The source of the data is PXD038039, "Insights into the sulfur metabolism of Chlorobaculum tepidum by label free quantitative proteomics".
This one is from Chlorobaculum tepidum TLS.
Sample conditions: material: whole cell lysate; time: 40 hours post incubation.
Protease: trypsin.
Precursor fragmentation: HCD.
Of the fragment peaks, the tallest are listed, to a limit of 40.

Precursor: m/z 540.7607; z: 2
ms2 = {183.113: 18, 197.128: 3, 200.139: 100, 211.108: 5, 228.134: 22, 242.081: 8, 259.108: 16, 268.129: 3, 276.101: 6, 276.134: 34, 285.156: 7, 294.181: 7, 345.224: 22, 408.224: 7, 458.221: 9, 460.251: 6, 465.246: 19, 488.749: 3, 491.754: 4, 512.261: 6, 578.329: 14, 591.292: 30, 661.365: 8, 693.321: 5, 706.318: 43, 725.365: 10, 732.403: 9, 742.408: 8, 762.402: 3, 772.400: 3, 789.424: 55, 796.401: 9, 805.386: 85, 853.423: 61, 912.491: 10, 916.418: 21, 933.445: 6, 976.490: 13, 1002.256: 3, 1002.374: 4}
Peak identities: 345.224 (y3 +AVR), 460.251 (y4 +D), 591.292 (y5 +M), 706.318 (y6 +D), 805.386 (y7 +V), 933.445 (y8 +Q), 276.134 (b2 +FQ), 916.418 (y8-17), 458.221 (y8-18(2+)), 259.108 (b2-17)
Putative peptide: FQVDMDAVR
Match probability: 99%
Modified residues: none | Formula: C46H73N13O15S | Backbone bonds with an ion: 6 of 8 | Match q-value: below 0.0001 | From protein: Uncharacterized protein (CT0272, Q8KFQ0) | Protein positions: 90-98
Probable co-eluting peptide: NLGAM(ox)LGNFK/2 at m/z 540.78, with 228.134 (b2), 285.156 (b3), 294.181 (y2), 408.224 (y3), 465.246 (y4), 578.329 (y5), 725.365 (y6), 796.401 (y7), 853.423 (y8)